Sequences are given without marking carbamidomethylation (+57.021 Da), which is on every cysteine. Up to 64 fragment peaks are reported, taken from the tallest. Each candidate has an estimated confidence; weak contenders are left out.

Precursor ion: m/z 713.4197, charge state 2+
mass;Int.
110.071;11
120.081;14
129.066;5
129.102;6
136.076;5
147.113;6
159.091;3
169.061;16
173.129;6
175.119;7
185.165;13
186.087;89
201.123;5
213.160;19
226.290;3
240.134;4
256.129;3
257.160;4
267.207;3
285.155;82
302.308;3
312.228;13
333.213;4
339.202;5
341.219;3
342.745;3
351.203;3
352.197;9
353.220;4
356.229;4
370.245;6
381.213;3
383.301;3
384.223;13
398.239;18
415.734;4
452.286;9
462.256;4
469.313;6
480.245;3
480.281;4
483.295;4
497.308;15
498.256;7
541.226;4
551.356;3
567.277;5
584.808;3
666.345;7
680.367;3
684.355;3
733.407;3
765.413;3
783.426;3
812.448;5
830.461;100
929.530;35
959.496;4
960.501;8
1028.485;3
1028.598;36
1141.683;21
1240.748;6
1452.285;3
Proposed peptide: GQVIVVPGTIESVK (99%)
Error: +0.7 ppm | Explained intensity: 76% | Bonds covered: 9 of 13 | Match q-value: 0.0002 | Protein match: Elongation factor Tu (A0A0F7SMP1) | Protein's organism: Phaffia rhodozyma | Stretches of unproven order: G1-Q2, G8-I10, S12-V13
Explained peaks:
830.46	y8
186.09	b2
285.16	b3
1028.60	y10
929.53	y9
1141.68	y11
213.16	internal VI
398.24	b4
169.06	b2-NH3
497.31	b5
312.23	internal VIV
185.17	internal VI-CO
498.26	internal PGTIE
129.10	y1-H2O
370.25	a4
1240.75	y12
147.11	y1
469.31	a5
812.45	y8-H2O
257.16	a3
415.73	y8²⁺
462.26	y4
333.21	y3
353.22	internal VVPG
480.28	b5-NH3
256.13	internal PGT
733.41	y7
341.22	internal QVI
381.21	b4-NH3

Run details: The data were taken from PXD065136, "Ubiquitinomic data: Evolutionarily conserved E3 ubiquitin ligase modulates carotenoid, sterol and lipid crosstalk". This sample is of Phaffia rhodozyma origin. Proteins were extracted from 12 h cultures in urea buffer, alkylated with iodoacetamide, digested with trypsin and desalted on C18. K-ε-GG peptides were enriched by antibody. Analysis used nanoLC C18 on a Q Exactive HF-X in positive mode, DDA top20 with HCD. Conditions of this sample: strain: CBS 6938; genotype: wild type; material: cells; time: 12 h culture; extract: K-ε-GG ubiquitin remnant peptide enrichment. Digestion protease: trypsin. Fragment spectra were generated by HCD and measured on Q Exactive HF-X.